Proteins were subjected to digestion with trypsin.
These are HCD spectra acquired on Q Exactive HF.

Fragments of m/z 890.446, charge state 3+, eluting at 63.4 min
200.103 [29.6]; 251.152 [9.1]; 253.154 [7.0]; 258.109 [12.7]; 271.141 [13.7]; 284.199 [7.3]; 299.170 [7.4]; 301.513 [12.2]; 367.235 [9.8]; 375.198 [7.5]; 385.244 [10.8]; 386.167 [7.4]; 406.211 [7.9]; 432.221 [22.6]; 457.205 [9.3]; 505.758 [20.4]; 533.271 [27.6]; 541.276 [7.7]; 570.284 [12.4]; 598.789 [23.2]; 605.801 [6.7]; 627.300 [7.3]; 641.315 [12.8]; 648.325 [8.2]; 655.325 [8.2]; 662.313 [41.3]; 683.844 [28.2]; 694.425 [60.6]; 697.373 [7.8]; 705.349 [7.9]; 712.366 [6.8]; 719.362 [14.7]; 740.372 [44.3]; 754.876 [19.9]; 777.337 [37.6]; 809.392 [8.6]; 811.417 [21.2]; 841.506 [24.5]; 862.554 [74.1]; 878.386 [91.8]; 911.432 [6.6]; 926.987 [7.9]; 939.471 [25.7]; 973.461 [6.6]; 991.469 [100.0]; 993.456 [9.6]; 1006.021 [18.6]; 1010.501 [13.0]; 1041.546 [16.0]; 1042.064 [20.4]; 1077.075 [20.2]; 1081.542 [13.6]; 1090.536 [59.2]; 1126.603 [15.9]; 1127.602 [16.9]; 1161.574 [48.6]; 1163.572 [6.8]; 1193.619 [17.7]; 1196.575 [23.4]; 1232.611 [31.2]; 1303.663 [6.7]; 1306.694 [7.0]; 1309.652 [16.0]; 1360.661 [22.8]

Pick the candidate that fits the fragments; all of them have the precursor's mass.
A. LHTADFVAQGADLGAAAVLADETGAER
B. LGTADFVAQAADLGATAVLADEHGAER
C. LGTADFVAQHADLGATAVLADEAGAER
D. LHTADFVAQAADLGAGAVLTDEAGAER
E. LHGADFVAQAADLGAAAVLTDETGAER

E
b and y ions with a match: 6 for A, 2 for B, 2 for C, 3 for D and 29 for E.

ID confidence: confident
Assigned peaks: {"200.103": "internal AQ", "251.152": "b2", "258.109": "internal AAD", "271.141": "internal AQA", "284.199": "internal AVL", "299.170": "internal VAQ", "375.198": "y3", "385.244": "internal AVLT", "386.167": "internal QAAD", "406.211": "b8++", "432.221": "y4", "505.758": "b10++", "533.271": "y5", "541.276": "b11++", "598.789": "b12++", "641.315": "b6", "655.325": "b13++", "662.313": "y6", "683.844": "b14++", "719.362": "b15++", "740.372": "b7", "754.876": "b16++", "777.337": "y7", "811.417": "b8", "878.386": "y8", "939.471": "b9", "973.461": "y9-H2O", "991.469": "y9", "1006.021": "y21-H2O++", "1010.501": "b10", "1081.542": "b11", "1090.536": "y10", "1161.574": "y11", "1196.575": "b12", "1232.611": "y12", "1303.663": "y13", "1309.652": "b13", "1360.661": "y14"}